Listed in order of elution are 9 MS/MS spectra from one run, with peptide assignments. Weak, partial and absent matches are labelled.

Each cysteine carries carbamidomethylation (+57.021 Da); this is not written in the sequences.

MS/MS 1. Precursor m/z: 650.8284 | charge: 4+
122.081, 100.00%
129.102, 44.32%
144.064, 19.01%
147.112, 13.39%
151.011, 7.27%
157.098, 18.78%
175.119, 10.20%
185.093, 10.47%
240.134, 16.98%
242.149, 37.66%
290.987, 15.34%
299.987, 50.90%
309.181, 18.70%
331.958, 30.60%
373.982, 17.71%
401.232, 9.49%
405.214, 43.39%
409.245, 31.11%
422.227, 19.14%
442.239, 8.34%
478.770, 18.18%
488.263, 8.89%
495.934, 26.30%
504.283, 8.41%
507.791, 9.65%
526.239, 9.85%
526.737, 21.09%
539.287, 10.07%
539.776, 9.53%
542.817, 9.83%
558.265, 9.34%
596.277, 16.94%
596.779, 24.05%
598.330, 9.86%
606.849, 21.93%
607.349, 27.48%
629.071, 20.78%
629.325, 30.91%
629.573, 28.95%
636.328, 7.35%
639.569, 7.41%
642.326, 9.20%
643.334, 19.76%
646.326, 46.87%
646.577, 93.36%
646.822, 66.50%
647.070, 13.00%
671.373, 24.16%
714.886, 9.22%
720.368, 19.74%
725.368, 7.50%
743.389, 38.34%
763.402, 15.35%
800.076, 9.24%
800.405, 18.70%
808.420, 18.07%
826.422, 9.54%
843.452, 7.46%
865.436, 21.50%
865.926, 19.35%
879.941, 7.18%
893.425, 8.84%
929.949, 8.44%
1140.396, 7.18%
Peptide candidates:
1. SPEKKATEDEGSEQKIPEATNRR [99%]
Fragment annotation: {"a2": 157.098, "y1": 175.119, "b2": 185.093, "y5(2+)": 309.181, "y7(2+)": 422.227, "b4": 442.239, "y8(2+)": 478.770, "y13(3+)": 495.934, "y9(2+)": 542.817, "b10(2+)": 558.265, "y10-NH3(2+)": 598.330, "y10(2+)": 606.849, "y10(2+)+i": 607.349, "y22(4+)": 629.071, "y22(4+)+i": 629.325, "y22(4+)+2i": 629.573, "prec-H2O(4+)": 646.326, "prec-NH3(4+)": 646.577, "prec-NH3(4+)+i": 646.822, "prec-NH3(4+)+2i": 647.070, "y11(2+)": 671.373, "y12(2+)": 714.886, "y19(3+)": 720.368, "y13(2+)": 743.389, "y7-NH3": 826.422, "y7": 843.452, "y15(2+)": 865.436, "y16(2+)": 929.949}

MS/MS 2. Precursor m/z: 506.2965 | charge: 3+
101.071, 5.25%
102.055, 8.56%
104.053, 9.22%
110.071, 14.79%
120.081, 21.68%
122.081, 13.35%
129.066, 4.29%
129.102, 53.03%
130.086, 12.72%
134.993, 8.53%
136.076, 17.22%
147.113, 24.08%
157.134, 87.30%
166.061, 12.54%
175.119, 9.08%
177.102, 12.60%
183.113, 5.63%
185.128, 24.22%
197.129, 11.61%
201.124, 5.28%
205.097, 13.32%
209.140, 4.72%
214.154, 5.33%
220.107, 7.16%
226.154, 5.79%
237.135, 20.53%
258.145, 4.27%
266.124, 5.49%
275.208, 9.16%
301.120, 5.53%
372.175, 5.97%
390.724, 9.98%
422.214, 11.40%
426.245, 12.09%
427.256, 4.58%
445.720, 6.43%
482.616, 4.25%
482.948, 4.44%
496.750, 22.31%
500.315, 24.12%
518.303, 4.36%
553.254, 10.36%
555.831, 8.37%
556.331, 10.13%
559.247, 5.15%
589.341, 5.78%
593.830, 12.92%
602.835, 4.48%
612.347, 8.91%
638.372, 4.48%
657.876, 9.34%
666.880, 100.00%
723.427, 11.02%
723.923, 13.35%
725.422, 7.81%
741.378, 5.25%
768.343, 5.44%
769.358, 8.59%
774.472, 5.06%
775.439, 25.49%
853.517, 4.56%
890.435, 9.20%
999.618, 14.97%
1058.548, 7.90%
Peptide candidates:
1. ALGFEPKKEEIKK [99%]
Fragment annotation: {"imm(E)": 102.055, "imm(F)": 120.081, "y1-H2O": 129.102, "y1-NH3": 130.086, "y1": 147.113, "a2": 157.134, "int GF-CO": 177.102, "b2": 185.128, "int GF": 205.097, "a3": 214.154, "int PK": 226.154, "int KE": 258.145, "y2": 275.208, "int EEI": 372.175, "y12(3+)": 482.616, "y12(3+)+i": 482.948, "y8(2+)": 500.315, "y9-H2O(2+)": 555.831, "y9-H2O(2+)+i": 556.331, "y10(2+)": 638.372, "y11-H2O(2+)": 657.876, "y11(2+)": 666.880, "y12(2+)": 723.427, "y12(2+)+i": 723.923, "int PKKEEI": 725.422, "y6": 774.472, "y8": 999.618}

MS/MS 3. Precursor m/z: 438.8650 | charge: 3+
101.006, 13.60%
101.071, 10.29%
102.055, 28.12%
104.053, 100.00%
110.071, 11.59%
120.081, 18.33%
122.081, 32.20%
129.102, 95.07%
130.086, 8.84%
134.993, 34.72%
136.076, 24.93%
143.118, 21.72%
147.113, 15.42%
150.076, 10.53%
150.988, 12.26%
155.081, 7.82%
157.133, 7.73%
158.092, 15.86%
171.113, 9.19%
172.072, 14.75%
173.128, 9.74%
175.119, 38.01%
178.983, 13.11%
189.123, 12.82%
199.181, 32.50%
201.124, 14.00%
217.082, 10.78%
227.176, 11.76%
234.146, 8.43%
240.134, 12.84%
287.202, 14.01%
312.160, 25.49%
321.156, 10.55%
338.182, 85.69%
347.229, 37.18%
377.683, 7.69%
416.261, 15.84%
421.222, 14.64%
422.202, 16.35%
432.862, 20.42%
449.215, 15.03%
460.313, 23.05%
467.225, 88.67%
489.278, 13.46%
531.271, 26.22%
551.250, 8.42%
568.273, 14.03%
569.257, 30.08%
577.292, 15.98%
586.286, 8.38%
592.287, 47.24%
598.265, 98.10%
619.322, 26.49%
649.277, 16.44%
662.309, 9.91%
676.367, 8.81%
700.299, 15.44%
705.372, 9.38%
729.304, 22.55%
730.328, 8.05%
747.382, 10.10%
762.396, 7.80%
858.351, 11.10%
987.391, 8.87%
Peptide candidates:
1. QAKQ[Deamidated]EMMEYR [98%]
Fragment annotation: {"a1": 101.071, "imm(E)": 102.055, "imm(M)": 104.053, "imm(Y)": 136.076, "y1-NH3": 158.092, "y1": 175.119, "y2-NH3": 321.156, "y2": 338.182, "prec-H2O(3+)": 432.862, "y3-H2O": 449.215, "y3": 467.225, "b5-H2O": 568.273, "b5-NH3": 569.257, "b5": 586.286, "y4": 598.265, "b6-NH3": 700.299, "y5": 729.304, "y6": 858.351, "y7": 987.391}

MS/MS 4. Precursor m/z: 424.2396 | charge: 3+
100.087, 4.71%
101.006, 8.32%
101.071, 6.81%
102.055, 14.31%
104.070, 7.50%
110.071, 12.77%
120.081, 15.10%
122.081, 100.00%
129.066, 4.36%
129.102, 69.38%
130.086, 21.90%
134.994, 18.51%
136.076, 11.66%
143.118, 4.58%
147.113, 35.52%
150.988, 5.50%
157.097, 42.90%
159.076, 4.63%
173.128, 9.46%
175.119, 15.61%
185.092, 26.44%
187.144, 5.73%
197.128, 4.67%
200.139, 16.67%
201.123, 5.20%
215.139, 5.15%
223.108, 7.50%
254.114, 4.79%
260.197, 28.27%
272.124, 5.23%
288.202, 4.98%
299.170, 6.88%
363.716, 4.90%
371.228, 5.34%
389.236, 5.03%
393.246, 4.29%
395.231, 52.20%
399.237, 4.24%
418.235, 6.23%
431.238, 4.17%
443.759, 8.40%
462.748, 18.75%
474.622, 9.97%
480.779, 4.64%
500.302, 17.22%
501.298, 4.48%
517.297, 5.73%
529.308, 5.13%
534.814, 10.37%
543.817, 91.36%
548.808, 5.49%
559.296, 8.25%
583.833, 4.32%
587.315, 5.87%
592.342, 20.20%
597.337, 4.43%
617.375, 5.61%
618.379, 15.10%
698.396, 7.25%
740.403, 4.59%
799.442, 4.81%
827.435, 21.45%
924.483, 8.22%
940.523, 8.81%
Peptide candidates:
1. SPSIRNVQELK [90%]
Fragment annotation: {"imm(Q)": 101.071, "imm(E)": 102.055, "y1-H2O": 129.102, "y1-NH3": 130.086, "y1": 147.113, "a2": 157.097, "b2": 185.092, "b3-H2O": 254.114, "y2": 260.197, "b3": 272.124, "y3-H2O": 371.228, "y3": 389.236, "y10(3+)": 395.231, "prec-H2O(3+)": 418.235, "y7(2+)": 443.759, "y8(2+)": 500.302, "y4": 517.297, "y9-H2O(2+)": 534.814, "y9(2+)": 543.817, "y10-NH3(2+)": 583.833, "y10(2+)": 592.342}

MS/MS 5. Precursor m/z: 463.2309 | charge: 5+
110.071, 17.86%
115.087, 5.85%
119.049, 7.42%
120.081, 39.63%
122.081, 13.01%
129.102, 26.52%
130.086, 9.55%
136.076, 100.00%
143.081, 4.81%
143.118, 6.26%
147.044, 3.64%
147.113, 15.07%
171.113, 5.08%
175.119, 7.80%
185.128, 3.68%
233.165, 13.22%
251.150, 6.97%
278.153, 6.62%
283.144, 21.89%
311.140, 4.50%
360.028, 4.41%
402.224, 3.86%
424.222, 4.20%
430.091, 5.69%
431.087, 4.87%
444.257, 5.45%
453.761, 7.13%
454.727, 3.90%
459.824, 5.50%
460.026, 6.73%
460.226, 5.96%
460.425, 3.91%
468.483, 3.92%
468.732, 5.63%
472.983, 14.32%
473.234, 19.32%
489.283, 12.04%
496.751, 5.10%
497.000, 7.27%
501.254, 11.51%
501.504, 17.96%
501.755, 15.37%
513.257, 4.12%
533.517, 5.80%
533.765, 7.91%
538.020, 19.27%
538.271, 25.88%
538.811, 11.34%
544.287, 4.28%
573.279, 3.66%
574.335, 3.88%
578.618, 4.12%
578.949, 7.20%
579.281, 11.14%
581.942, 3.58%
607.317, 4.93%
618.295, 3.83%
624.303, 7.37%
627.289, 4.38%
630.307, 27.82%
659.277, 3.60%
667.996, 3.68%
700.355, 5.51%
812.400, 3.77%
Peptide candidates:
1. YFLHQSHEEREHAEKLMK [90%]
Fragment annotation: {"imm(H)": 110.071, "imm(F)": 120.081, "y1-H2O": 129.102, "y1-NH3": 130.086, "imm(Y)": 136.076, "y1": 147.113, "y2": 278.153, "a2": 283.144, "b2": 311.140, "b3": 424.222, "prec-NH3(5+)": 459.824, "prec-NH3(5+)+i": 460.026, "prec-NH3(5+)+2i": 460.226, "prec-NH3(5+)+3i": 460.425, "y15(3+)": 630.307, "y16(3+)": 667.996, "y11(2+)": 700.355, "y13(2+)": 812.400}

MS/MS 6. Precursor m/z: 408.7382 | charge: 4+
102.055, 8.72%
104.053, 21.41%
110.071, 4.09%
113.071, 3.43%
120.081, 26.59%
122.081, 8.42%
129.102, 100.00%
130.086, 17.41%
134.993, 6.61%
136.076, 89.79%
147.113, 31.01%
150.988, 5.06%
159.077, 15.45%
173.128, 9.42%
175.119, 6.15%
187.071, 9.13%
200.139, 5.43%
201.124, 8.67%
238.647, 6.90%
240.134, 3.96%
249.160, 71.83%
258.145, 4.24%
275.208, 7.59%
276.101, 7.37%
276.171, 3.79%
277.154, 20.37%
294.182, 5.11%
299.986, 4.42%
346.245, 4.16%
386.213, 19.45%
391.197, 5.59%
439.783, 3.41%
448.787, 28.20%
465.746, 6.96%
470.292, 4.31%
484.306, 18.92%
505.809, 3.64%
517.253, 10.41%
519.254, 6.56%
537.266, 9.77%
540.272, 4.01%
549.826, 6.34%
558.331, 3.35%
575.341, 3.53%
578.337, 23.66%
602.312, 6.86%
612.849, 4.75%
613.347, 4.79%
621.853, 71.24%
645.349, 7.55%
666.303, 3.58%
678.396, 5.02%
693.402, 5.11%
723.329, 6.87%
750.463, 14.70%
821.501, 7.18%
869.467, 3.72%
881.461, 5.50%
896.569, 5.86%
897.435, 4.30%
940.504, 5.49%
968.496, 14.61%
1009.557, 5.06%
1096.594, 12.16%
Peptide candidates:
1. IYISGMAPRPSLAKK [99%]
Fragment annotation: {"imm(M)": 104.053, "y1-H2O": 129.102, "y1-NH3": 130.086, "imm(Y)": 136.076, "y1": 147.113, "int IS-CO": 173.128, "int AK": 200.139, "int IS": 201.124, "int ISG-H2O": 240.134, "a2": 249.160, "int ISG": 258.145, "y2": 275.208, "int SGM": 276.101, "b2": 277.154, "y3": 346.245, "y8-H2O(2+)": 439.783, "y8(2+)": 448.787, "y9(2+)": 484.306, "y10(2+)": 549.826, "y11(2+)": 578.337, "y12-H2O(2+)": 612.849, "y12-H2O(2+)+i": 613.347, "y12(2+)": 621.853, "y13(2+)": 678.396, "y8": 896.569}

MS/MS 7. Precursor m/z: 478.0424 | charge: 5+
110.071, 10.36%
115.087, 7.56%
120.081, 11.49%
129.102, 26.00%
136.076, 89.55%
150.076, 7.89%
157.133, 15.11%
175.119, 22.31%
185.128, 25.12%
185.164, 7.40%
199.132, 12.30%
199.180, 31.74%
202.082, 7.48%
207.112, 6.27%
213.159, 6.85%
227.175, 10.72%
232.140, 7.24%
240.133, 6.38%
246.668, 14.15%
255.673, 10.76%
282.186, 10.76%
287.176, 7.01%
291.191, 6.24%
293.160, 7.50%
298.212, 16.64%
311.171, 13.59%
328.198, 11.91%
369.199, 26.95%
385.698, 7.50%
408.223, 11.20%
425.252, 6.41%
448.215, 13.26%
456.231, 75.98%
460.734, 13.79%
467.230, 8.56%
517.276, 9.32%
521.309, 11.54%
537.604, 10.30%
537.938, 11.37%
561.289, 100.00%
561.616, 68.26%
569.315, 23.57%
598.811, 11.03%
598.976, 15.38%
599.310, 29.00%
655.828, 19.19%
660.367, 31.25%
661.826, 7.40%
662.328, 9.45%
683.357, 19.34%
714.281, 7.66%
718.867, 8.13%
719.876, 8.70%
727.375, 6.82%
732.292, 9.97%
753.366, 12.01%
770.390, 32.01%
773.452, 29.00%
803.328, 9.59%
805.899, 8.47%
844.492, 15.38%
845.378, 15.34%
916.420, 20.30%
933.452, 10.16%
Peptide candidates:
1. QKAPLASFN[Deamidated]HSSALYSNLSGHR [80%]
2. Q[Deamidated]KAPLASFNHSSALYSNLSGHR [10%]
The doubt is over which residue is modified.
Fragment annotation for the first candidate: {"imm(H)": 110.071, "b2-H2O(2+)": 120.081, "imm(Y)": 136.076, "int LA-CO": 157.133, "y1": 175.119, "int LA": 185.128, "int SN": 202.082, "b2-NH3": 240.133, "b3-NH3": 311.171, "b3": 328.198, "y3": 369.199, "y7(2+)": 385.698, "b4-NH3": 408.223, "b4": 425.252, "y4": 456.231, "y8(2+)": 467.230, "b5-NH3": 521.309, "y5": 569.315, "b13-H2O(2+)": 661.826, "b13-H2O(2+)+i": 662.328, "y6": 683.357, "b14-NH3(2+)": 718.867, "b14(2+)": 727.375, "y7-NH3": 753.366, "y7": 770.390, "y8-NH3": 916.420, "y8": 933.452}

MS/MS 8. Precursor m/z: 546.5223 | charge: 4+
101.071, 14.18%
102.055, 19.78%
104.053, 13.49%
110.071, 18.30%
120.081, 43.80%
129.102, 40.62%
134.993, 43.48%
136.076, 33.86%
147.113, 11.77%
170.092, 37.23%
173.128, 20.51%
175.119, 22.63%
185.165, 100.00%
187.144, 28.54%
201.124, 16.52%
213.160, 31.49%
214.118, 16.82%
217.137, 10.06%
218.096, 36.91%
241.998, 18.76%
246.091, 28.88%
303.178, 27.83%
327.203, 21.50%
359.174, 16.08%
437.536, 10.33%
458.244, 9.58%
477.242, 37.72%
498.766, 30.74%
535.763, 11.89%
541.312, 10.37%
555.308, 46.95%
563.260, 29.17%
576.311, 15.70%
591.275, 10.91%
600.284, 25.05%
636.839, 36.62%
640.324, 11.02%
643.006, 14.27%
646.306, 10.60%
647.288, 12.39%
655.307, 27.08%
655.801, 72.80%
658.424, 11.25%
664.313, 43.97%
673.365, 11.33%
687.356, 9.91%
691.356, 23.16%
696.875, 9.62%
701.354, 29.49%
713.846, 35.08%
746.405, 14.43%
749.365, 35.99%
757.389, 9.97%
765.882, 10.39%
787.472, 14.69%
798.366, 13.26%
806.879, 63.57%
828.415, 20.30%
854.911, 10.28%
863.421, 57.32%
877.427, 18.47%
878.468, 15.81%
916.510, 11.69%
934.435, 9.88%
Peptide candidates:
1. LVNMLDAVQENQHKMEQR [99%]
Fragment annotation: {"imm(Q)": 101.071, "imm(E)": 102.055, "imm(M)": 104.053, "imm(H)": 110.071, "y1": 175.119, "a2": 185.165, "b2": 213.160, "int VN": 214.118, "int NM-CO": 218.096, "int NM": 246.091, "y2": 303.178, "b3": 327.203, "int NML": 359.174, "b4": 458.244, "y8(2+)": 535.763, "y4": 563.260, "y9-H2O(2+)": 591.275, "y9(2+)": 600.284, "y10-H2O(2+)": 655.307, "y10-NH3(2+)": 655.801, "y10(2+)": 664.313, "y5": 691.356, "y11(2+)": 713.846, "y12(2+)": 749.365, "b7": 757.389, "y13-NH3(2+)": 798.366, "y13(2+)": 806.879, "y6": 828.415, "y14-NH3(2+)": 854.911, "y14(2+)": 863.421}

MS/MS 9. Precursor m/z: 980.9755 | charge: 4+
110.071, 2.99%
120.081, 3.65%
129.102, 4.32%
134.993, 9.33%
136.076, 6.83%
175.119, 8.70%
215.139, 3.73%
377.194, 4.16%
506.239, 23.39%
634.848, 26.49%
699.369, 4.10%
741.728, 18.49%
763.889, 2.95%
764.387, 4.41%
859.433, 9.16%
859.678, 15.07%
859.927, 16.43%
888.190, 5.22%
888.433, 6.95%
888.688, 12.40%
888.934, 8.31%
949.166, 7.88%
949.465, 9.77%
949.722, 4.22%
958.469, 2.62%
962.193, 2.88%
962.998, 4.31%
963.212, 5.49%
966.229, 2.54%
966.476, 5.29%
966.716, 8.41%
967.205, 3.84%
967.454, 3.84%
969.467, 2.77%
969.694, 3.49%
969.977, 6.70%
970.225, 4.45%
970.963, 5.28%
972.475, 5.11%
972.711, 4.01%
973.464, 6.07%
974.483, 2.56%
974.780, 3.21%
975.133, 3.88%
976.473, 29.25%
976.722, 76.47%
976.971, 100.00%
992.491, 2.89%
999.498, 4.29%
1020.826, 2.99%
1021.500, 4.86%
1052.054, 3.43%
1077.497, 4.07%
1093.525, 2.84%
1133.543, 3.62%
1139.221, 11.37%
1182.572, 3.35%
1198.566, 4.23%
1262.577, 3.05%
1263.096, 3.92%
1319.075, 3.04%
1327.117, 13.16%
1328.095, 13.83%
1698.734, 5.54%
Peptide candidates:
1. ELEDRFASEASGYQDNIARLEEEIRHLKDEMAR [90%]
Fragment annotation: {"imm(H)": 110.071, "imm(F)": 120.081, "imm(Y)": 136.076, "y1": 175.119, "a2": 215.139, "y3": 377.194, "y4": 506.239, "y10(2+)": 634.848, "y11(2+)": 699.369, "y18(3+)": 741.728, "y12(2+)": 763.889, "y12(2+)+i": 764.387, "y15(2+)": 962.998, "prec-H2O(4+)": 976.473, "prec-NH3(4+)": 976.722, "prec-NH3(4+)+i": 976.971, "y8": 999.498, "y26(3+)": 1020.826, "b9": 1077.497, "y28(3+)": 1093.525, "b20(2+)": 1133.543, "b29(3+)": 1139.221, "b22(2+)": 1262.577, "b23(2+)": 1327.117, "b15": 1698.734}

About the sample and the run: Species sampled: Homo sapiens. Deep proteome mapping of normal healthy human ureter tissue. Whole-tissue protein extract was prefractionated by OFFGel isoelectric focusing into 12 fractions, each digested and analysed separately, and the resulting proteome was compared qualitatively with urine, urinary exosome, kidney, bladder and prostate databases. Tissue homogenised in OFFGel buffer (urea, thiourea, DTT); 2 mg protein OFFGel fractionated (pH 3-10, 12 fractions); acetone precipitation, reduction, alkylation, trypsin digestion, stage-tip cleanup; 120 min acetonitrile gradient on Q Exactive, DDA. Experimental condition: run type: fraction series; material: ureter tissue; clinical group: healthy; extract: whole tissue protein extract, OFFGel isoelectric focusing prefractionation, tryptic digest; method: Q Exactive, 120 min reversed-phase gradient, DDA; fraction: OFFGel fraction 3. Peptides were produced with trypsin as the protease. The spectra were recorded with HCD fragmentation.